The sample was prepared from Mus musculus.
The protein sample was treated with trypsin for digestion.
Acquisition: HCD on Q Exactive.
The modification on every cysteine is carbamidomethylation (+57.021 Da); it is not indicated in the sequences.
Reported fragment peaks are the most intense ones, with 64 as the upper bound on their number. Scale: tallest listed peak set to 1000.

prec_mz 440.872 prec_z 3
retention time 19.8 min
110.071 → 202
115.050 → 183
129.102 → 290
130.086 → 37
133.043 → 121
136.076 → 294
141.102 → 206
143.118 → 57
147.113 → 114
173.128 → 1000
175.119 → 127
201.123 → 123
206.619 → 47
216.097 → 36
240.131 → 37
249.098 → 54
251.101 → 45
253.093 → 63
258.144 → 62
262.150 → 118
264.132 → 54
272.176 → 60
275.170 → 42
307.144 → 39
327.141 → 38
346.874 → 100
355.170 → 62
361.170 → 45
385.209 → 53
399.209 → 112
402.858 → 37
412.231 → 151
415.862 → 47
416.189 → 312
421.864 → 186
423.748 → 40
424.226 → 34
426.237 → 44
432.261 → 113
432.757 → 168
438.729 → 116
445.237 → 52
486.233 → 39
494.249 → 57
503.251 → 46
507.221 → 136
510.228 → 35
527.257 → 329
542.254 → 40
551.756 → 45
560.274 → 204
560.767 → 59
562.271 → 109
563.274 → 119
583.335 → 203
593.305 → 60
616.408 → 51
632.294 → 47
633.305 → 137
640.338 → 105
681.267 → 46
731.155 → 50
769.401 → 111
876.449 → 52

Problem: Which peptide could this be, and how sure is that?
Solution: CK(+114.04)DYIDHQK - confident, 99%

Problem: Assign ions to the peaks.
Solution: y4 (527.257) | imm Y (136.076) | y1-H2O (129.102) | imm H (110.071) | y3 (412.231) | a1 (133.043) | y1 (147.113) | y5 (640.338) | y2-NH3 (258.144) | y4++ (264.132) | y3++ (206.619) | b4 (681.267) | y2 (275.170) | y1-NH3 (130.086) | y4-NH3 (510.228)

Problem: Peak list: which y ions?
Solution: y1, y2, y3, y4 and y5.

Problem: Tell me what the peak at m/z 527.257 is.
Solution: The m/z 527.257 peak is y4, meaning the last 4 residues (DHQK), charge 1+.

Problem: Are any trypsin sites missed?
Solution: No missed sites.

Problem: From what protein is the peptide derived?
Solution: E3 SUMO-protein ligase ZNF451 (Znf451, Q8C0P7), residues 67 to 75.